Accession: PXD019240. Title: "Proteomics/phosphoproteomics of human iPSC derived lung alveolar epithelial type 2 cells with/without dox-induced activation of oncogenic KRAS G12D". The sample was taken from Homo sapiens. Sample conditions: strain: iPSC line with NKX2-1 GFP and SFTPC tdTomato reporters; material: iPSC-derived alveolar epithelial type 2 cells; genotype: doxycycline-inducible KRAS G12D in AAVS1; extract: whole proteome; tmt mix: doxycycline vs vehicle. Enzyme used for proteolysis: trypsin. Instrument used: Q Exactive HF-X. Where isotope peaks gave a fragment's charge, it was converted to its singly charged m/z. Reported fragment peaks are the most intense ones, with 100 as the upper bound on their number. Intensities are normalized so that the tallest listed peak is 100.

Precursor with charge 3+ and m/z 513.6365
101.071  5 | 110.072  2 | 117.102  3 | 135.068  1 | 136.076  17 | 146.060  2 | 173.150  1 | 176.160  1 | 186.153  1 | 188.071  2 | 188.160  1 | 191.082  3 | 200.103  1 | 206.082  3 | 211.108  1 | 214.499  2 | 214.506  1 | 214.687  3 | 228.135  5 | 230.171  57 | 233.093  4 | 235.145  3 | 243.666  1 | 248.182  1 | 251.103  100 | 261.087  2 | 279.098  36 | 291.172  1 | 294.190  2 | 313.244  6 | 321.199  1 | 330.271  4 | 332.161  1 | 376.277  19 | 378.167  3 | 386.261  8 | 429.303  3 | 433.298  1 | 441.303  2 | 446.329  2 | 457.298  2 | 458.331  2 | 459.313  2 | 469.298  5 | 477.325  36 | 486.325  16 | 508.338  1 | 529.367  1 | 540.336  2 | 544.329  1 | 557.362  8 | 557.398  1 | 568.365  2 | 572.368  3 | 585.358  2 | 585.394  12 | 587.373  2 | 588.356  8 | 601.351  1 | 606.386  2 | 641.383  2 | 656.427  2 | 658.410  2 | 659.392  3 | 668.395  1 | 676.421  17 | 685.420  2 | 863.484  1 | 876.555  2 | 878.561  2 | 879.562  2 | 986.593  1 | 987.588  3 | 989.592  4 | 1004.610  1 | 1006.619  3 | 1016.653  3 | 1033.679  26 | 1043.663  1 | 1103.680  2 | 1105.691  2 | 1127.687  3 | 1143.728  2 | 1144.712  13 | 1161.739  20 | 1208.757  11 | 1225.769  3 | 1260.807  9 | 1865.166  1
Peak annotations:
376.277  y1 +K(+229.16)
477.325  y2 +T
676.421  y4 +AQ
1033.679  y5 +K(+229.16)
1161.739  y6 +Q
1260.807  y7 +V
279.098  b2 +DY
378.167  b3 +V
863.484  b5 +QK(+229.16)
459.313  y2-18
587.373  y3-18
588.356  y3-17
294.190  y3-18(2+)
658.410  y4-18
659.392  y4-17
1016.653  y5-17
508.338  y5-18(2+)
1143.728  y6-18
1144.712  y6-17
572.368  y6-18(2+)
261.087  b2-18
251.103  a2
200.103  internal AQ
228.135  internal VQ
429.303  internal K(+229.16)A
458.331  internal QK(+229.16)-28
486.325  internal QK(+229.16)
557.362  internal QK(+229.16)A
585.394  internal VQK(+229.16)
656.427  internal VQK(+229.16)A
685.420  internal QK(+229.16)AQ
101.071  immonium Q
136.076  immonium Y
230.171  intact tag
Best hit: DYVQK(+229.16)AQTK(+229.16)
Confidence: confident, 99%
Lower-ranked matches: none close
Elemental formula: C63[13C]8H117N15[15N]2O20 | Theoretical neutral mass: 1537.8870 Da | Precursor mass error: +0.4 ppm | Backbone bonds with an ion: 6 of 8